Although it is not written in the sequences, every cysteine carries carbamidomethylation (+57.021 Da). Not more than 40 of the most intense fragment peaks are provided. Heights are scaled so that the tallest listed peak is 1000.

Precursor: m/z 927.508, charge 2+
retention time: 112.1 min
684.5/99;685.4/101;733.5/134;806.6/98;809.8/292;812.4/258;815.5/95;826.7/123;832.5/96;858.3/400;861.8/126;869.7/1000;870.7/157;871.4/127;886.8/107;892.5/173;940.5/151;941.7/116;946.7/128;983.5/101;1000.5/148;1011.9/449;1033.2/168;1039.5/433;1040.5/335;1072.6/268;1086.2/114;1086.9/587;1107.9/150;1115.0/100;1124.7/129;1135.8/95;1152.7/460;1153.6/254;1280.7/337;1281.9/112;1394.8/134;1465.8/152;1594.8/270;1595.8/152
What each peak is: y7 = 815.5, b7 = 812.4, b8 +Q = 940.5, b9 +V = 1039.5, b10 +L = 1152.7, b11 +Q = 1280.7, b12 +N = 1394.8, b13 +A = 1465.8, b13^2 = 733.5, b14 +E = 1594.8, y6-NH3 = 685.4, b8+i = 941.7, b9+i = 1040.5, b11+i = 1281.9, b14+i = 1595.8
Sequence: DVLQRAEQVLQNAEKL
Match confidence: 0.99
Monoisotopic mass: 1853.0007 Da
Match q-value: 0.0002
Protein: Fimbrin (fim1, O59945)
Protein's organism: Schizosaccharomyces pombe
Measured neutral mass: 1853.001 Da
Order not fixed by the main ion series: D1-E7, K15-L16

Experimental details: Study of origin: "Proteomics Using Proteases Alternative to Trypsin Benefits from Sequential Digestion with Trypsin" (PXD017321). Taxonomy: Schizosaccharomyces pombe OY26. Sample details: strain: oy26; material: whole cell lysate; extract: in-gel digest with AspN. Cleaved with Asp-N. The measurements used LTQ Orbitrap Elite as the mass spectrometer and CID for fragmentation. Fragment tolerance: 0.5 m/z.